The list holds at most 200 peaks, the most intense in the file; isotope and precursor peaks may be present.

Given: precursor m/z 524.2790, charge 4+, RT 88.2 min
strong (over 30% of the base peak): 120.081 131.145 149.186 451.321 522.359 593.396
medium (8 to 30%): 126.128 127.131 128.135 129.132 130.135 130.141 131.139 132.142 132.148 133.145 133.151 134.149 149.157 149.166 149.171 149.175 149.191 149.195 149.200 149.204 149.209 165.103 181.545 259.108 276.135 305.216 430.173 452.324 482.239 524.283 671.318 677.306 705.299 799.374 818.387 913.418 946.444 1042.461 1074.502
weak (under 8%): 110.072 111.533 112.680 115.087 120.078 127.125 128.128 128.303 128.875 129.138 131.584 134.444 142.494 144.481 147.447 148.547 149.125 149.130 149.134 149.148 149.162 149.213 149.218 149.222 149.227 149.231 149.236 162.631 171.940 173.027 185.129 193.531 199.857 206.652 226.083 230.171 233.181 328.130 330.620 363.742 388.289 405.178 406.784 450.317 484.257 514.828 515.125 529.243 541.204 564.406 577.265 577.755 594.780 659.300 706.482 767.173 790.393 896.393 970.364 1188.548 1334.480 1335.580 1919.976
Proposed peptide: FQEYHIQQNEALAAK[TMTpro] (firm)
Formula: C88[13C]7H145N23[15N]2O28
Share of listed intensity explained: 58%
From protein: Mitochondrial import inner membrane translocase subunit Tim9 (Timm9, Q9WV98)
Species: Mus musculus
Observed mass: 2093.087 Da
Peak identities:
imm. H: 110.072
imm. F: 120.081
reporter ion: 126.128
reporter ion: 127.125
reporter ion: 127.131
reporter ion: 128.128
reporter ion: 128.135
reporter ion: 129.132
reporter ion: 129.138
reporter ion: 130.135
reporter ion: 130.141
reporter ion: 131.139
reporter ion: 131.145
reporter ion: 132.142
reporter ion: 132.148
reporter ion: 133.145
reporter ion: 133.151
reporter ion: 134.149
int AL: 185.129
b2-NH3: 259.108
b2: 276.135
intact tag: 305.216
b3: 405.178
int EYH: 430.173
y1: 451.321
y1 13C: 452.324
int IQQN: 484.257
y2: 522.359
precursor⁴⁺: 524.283
b8-NH3²⁺: 529.243
y3: 593.396
b9²⁺: 594.780
b10²⁺: 659.300
a5: 677.306
b5: 705.299
y4: 706.482
a6: 790.393
b6: 818.387
b7: 946.444
b8: 1074.502
b9: 1188.548

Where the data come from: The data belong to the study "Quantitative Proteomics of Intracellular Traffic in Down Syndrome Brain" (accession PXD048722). The sample analysed here came from Mus musculus. Proteolytic enzyme: trypsin. Instrument | Orbitrap Fusion.